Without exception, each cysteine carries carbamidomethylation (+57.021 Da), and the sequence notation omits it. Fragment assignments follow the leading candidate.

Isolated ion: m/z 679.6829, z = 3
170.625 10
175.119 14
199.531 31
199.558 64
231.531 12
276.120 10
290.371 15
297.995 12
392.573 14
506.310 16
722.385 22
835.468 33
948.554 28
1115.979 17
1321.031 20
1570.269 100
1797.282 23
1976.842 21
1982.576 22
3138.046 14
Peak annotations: 175.119: y1; 506.310: y4; 722.385: y6; 835.468: y7; 948.554: y8
Sequence: SAADACAIDTLLITDALFR
How sure: very likely, 90%
Modifications: only the fixed ones
Molecular formula: C88H145N23O30S
Share of listed intensity explained: 22%
Bonds covered: 5 of 18
Protein match: Protein pelota homolog (A0A5K4FDV2)
Location: 302-320
Precursor neutral mass: 2036.027 Da
Order not fixed by the main ion series: S1-L11, T14-D15, A16-F18

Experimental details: Sample organism: Schistosoma mansoni. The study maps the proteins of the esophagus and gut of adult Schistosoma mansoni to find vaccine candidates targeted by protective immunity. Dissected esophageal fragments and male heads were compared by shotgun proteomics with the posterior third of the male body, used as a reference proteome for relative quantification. The sample: material: esophageal fragment; time: adult, 45 days after mouse infection. The protease used was trypsin.